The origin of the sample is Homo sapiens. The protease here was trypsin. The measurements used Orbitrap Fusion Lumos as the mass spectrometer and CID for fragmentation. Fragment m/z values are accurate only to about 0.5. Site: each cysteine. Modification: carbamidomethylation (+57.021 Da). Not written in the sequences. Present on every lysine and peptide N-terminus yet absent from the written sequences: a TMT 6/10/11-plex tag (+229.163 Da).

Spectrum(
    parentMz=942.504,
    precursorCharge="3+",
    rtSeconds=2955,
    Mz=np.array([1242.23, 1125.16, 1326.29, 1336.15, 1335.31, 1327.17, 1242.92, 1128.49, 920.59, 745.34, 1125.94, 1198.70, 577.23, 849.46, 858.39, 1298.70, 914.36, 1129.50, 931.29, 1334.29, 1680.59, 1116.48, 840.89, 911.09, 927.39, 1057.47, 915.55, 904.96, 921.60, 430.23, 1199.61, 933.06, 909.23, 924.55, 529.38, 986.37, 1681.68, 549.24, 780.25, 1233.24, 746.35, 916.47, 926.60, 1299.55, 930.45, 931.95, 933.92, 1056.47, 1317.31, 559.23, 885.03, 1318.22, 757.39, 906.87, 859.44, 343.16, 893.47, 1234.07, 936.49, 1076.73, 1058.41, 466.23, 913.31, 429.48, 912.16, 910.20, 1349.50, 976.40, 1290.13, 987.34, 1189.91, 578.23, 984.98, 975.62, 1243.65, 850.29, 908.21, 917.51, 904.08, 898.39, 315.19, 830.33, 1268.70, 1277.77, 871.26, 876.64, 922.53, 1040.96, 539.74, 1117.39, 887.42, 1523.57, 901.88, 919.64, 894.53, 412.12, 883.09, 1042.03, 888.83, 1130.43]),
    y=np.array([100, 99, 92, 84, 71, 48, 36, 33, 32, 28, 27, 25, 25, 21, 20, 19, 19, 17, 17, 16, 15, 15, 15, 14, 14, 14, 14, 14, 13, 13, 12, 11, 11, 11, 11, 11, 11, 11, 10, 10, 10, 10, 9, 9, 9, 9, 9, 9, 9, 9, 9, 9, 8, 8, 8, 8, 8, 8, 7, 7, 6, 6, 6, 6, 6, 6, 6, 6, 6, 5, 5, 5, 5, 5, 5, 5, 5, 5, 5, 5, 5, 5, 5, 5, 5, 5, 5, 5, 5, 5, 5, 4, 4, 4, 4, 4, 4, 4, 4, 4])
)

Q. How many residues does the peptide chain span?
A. It contains 23 residues.

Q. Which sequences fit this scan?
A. ISFPAIQAAPSFSNSFPQIFRDR
Confidence: 99%

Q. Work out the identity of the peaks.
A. 1242.23 y22^2 | 1125.16 y20^2 | 1326.29 b22^2 | 1128.49 b9 | 920.59 y16^2 | 745.34 b5 | 1198.70 y21^2 | 577.23 b3 | 849.46 y14^2 | 858.39 b6 | 914.36 y7-NH3 | 1129.50 b9 13C | 931.29 y7 | 1057.47 b8 | 915.55 y7-NH3 13C | 430.23 b2 | 529.38 b8^2 | 986.37 b7 | 549.24 a3 | 1233.24 y22-H2O^2 | 746.35 b5 13C | 1317.31 b22-H2O^2 | 559.23 b3-H2O | 885.03 y15^2 | 757.39 y12^2 | 859.44 b6 13C | 343.16 b1 | 1076.73 y19^2 | 1058.41 b8 13C | 466.23 y7^2 | 913.31 y7-H2O | 1349.50 y11-NH3 | 987.34 b7 13C | 578.23 b3 13C | 315.19 a1 | 1268.70 b21^2 | 1040.96 y18^2 | 539.74 y8^2 | 412.12 b2-H2O

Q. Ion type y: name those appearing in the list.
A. y7, y8, y12, y14, y15, y16, y18, y19, y20, y21 and y22.

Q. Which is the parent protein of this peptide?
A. Tryptophan--tRNA ligase, cytoplasmic (WARS1, P23381), residues 278 to 300.